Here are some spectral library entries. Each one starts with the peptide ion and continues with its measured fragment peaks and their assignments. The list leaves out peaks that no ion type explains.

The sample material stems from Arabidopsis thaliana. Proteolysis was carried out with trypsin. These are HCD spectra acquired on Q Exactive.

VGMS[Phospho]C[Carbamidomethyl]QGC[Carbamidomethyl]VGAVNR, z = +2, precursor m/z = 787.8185
```text
1) 157.098,3 [b2]
2) 175.119,9 [y1]
3) 289.162,20 [y2]
4) 357.159,4 [b4-98]
5) 388.230,14 [y3]
6) 459.268,8 [y4]
7) 516.289,43 [y5]
8) 517.191,6 [b5-98]
9) 595.264,7 [y11-98^2+]
10) 615.358,17 [y6]
11) 645.248,9 [b6-98]
12) 660.784,23 [y12-98^2+]
13) 689.295,18 [y13-98^2+]
14) 702.269,3 [b7-98]
15) 709.775,2 [y12^2+]
16) 738.825,100 [precursor-98^2+]
17) 743.226,2 [b6]
18) 775.389,10 [y7]
19) 779.300,5 [precursor-17^2+]
20) 832.410,46 [y8]
21) 862.300,9 [b8-98]
22) 943.446,4 [y9-17]
23) 960.468,18 [y9]
24) 961.370,8 [b9-98]
25) 1018.394,2 [b10-98]
26) 1089.428,5 [b11-98]
27) 1120.499,8 [y10]
28) 1188.501,4 [b12-98]
29) 1189.520,10 [y11-98]
30) 1286.474,2 [b12]
31) 1287.487,4 [y11]
32) 1377.582,2 [y13-98]
```
Confidence in the match: 99%